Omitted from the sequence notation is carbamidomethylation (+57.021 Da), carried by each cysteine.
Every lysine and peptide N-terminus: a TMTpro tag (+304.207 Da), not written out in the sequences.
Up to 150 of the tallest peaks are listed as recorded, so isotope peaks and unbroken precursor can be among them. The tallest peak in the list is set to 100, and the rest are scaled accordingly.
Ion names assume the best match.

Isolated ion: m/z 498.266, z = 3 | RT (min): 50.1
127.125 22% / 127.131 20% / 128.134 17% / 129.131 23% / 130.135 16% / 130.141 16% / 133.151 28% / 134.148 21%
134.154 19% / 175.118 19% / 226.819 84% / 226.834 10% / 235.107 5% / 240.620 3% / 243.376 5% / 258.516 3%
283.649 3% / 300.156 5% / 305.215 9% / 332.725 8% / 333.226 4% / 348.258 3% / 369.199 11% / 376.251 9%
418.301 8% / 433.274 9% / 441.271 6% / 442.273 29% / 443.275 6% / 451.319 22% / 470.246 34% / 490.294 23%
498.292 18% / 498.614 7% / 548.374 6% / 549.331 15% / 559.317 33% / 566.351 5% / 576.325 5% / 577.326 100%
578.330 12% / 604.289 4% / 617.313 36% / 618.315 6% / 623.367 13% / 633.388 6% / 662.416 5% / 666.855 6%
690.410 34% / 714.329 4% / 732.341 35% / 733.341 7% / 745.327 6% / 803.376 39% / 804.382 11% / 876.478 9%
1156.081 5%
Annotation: 175.118 y1, 369.199 y3, 470.246 y4, 617.313 y5, 732.341 y6, 803.376 y7, 376.251 b1, 433.274 b2, 490.294 b3, 577.326 b4, 690.410 b5, 876.478 b7, 300.156 y5-H2O 2+, 714.329 y6-H2O, 559.317 b4-H2O, 348.258 a1, 549.331 a4, 662.416 a5, 305.215 intact tag, 127.125 reporter ion, 127.131 reporter ion, 128.134 reporter ion, 129.131 reporter ion, 130.135 reporter ion, 130.141 reporter ion, 133.151 reporter ion, 134.148 reporter ion, 134.154 reporter ion, 578.330 b4 M+1, 618.315 y5 M+1, 733.341 y6 M+1, 804.382 y7 M+1
Top hit: AGGSIADFTGHR 99%
PTMs: only the fixed ones | Formula: C58[13C]7H102N18[15N]2O20 | Share of listed intensity explained: 70% | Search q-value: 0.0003 | Neutral mass: 1491.776 Da

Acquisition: Proteolytic enzyme: trypsin. Instrument | Orbitrap Fusion Lumos.